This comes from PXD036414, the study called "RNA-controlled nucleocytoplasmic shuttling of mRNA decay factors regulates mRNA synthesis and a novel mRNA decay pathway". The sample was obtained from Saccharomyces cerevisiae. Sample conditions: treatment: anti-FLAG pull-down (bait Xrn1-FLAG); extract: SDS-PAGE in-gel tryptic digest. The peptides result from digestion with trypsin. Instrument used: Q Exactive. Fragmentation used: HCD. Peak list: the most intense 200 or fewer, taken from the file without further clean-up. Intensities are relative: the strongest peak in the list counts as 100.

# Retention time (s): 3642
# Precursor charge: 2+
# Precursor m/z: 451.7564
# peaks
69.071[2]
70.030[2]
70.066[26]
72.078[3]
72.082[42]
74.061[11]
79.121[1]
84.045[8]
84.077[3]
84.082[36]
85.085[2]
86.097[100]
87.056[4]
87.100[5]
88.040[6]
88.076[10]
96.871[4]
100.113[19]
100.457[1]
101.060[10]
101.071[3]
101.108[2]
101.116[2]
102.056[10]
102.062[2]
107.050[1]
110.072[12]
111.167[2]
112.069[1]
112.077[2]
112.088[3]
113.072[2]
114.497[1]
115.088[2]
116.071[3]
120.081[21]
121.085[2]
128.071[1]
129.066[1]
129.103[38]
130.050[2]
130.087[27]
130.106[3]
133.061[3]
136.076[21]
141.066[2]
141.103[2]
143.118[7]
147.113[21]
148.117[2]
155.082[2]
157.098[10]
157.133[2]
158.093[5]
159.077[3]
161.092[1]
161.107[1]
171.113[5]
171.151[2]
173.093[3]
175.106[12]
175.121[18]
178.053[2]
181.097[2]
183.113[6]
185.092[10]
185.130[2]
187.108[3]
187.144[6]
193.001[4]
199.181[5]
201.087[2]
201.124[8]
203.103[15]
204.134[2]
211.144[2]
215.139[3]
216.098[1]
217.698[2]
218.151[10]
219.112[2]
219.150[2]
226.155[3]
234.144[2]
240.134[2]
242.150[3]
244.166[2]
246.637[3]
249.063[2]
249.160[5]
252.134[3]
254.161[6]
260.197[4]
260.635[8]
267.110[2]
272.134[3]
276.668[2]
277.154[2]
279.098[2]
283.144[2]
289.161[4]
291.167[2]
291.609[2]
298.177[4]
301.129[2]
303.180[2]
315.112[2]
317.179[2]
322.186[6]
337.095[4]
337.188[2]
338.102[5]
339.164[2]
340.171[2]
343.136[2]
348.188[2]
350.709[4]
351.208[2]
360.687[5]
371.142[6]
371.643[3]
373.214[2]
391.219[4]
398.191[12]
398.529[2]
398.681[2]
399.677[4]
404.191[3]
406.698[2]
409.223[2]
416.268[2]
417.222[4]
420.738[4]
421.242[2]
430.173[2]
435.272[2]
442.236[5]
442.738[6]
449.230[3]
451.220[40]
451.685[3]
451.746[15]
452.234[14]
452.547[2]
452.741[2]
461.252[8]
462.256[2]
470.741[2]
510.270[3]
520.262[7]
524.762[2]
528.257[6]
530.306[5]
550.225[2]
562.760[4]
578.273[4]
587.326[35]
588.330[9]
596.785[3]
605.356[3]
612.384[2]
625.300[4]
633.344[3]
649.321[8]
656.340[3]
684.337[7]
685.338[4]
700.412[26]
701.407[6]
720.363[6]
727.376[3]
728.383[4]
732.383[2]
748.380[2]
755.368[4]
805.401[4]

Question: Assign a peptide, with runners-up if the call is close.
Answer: TTIGLNQR (98%)

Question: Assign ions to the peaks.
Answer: {"74.061": "a1", "84.045": "Q-17 immonium", "86.097": "L/I immonium", "87.056": "N immonium", "87.100": "L/I immonium 13C", "101.071": "Q immonium", "112.088": "R-17 immonium", "158.093": "y1-17", "175.106": "a2", "175.121": "y1", "185.092": "b2-18", "203.103": "b2", "298.177": "b3-18", "303.180": "y2", "350.709": "y6^2", "351.208": "y6^2 13C", "373.214": "b4", "417.222": "y3", "530.306": "y4", "587.326": "y5", "588.330": "y5 13C", "700.412": "y6"}

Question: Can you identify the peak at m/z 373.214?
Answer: The identity of the m/z 373.214 peak is b4: the first 4 residues (TTIG), charge 1+.

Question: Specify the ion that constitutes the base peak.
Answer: mz=86.097; ion=L/I immonium; description=the immonium ion of leucine or isoleucine